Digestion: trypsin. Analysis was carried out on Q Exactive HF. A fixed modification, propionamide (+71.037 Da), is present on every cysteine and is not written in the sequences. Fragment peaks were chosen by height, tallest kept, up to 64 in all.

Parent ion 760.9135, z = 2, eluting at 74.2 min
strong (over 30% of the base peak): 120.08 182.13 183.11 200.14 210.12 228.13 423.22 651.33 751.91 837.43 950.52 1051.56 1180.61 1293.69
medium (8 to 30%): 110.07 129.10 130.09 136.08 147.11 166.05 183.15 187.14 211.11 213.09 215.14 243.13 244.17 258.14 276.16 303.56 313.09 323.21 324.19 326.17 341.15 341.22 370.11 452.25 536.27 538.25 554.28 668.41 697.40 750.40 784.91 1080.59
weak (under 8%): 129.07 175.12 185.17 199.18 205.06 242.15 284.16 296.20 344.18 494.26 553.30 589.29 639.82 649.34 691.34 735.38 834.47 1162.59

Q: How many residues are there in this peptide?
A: Number of residues: 13.

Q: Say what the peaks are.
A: y1 +K 147.11, y2 +E 276.16, y3 +F 423.22, y4 +D 538.25, y5 +L 651.33, y6 +V 750.40, y7 +S 837.43, y8 +L 950.52, y9 +T 1051.56, y10 +E 1180.61, y11 +L 1293.69, b2 +QV 228.13, b3 +L 341.22, y1-H2O 129.10, y1-NH3 130.09, y2-H2O 258.14, y10-H2O 1162.59, b2-H2O 210.12, b2-NH3 211.11, b3-H2O 323.21, b3-NH3 324.19, b4-H2O 452.25, b5-H2O 553.30, b5-NH3 554.28, b10-H2O 1080.59, a2 200.14, p-H2O(2+) 751.91, TL-CO internal 187.14, TL internal 215.14, LE internal 243.13, Imm-F 120.08

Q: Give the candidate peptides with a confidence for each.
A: QVLETLSVLDFEK
Match probability: 99%
Alternative assignments: nothing close

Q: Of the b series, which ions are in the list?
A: b2 and b3.

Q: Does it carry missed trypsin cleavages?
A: It has none.